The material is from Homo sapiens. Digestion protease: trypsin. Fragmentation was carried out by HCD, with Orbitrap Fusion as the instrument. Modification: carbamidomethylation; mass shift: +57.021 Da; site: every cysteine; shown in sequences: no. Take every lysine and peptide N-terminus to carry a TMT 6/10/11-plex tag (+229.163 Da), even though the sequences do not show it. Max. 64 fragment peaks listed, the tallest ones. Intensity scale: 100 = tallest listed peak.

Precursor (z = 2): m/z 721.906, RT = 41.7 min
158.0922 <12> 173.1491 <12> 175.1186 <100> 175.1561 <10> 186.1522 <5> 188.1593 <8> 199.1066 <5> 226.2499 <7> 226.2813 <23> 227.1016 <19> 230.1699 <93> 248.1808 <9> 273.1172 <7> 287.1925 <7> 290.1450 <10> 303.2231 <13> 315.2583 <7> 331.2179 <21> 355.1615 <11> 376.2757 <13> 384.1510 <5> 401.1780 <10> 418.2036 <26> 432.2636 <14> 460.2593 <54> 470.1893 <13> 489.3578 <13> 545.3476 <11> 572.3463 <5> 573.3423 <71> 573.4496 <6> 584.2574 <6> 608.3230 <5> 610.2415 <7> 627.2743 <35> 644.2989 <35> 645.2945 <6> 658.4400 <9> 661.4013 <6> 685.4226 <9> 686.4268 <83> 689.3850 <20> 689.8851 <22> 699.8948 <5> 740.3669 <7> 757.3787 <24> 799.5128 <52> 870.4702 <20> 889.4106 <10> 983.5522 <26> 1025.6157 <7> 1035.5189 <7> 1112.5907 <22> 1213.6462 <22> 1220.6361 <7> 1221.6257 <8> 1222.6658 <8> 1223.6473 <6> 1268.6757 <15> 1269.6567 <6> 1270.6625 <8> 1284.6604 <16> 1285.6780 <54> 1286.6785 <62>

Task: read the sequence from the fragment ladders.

The neutral mass of the precursor (m/z 721.906, 2+) is 1441.797 Da.

Starting from water plus a proton (19.018), the y series reads from the C-terminus:
y1 175.1186: +156.1008 = R
y2 290.1450: +115.0264 = D
y3 418.2036: +128.0586 = Q
y5 644.2989: +226.0953 = possibly E + P
y6 757.3787: +113.0798 = L/I
y7 870.4702: +113.0915 = L/I
y8 983.5522: +113.0820 = L/I
y9 1112.5907: +129.0385 = E
End of the y ladder to MH+: 330.21 = T with the terminal +229.16

b ladder as read from the N-terminus, with a proton (1.007) as the base:
b1 331.2179: +330.2106 = T with the terminal +229.16
b2 460.2593: +129.0414 = E
b3 573.3423: +113.0830 = L/I
b4 686.4268: +113.0845 = L/I
b5 799.5128: +113.0860 = L/I
b7 1025.6157: +226.1029 = possibly E + P
From the last b ion up to MH+ less water: 399.18 = an unassigned stretch

What the steps support is TELLL[226.1029 Da]QDR; they leave the rest open. L = Leu or Ile.

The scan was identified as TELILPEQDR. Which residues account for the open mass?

226.1029 = PE (calculated 226.095)
Calculated mass 1441.798 Da; observed 1441.797 Da.

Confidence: 0.99
Peaks accounted for:
y1-NH3+: 158.09
y1+: 175.12
internal-PE-CO: 199.11
internal-PE: 227.10
tag ion: 230.17
y2-NH3+: 273.12
y2+: 290.15
a1+: 303.22
b1+: 331.22
internal-PEQ: 355.16
y3-NH3+: 401.18
y3+: 418.20
a2+: 432.26
b2+: 460.26
internal-PEQD: 470.19
a3+: 545.35
b3+: 573.34
y5-NH3+: 627.27
y5+: 644.30
b4+: 686.43
y6+: 757.38
b5+: 799.51
y7+: 870.47
y8+: 983.55
b7+: 1025.62
y9+: 1112.59
b9+: 1268.68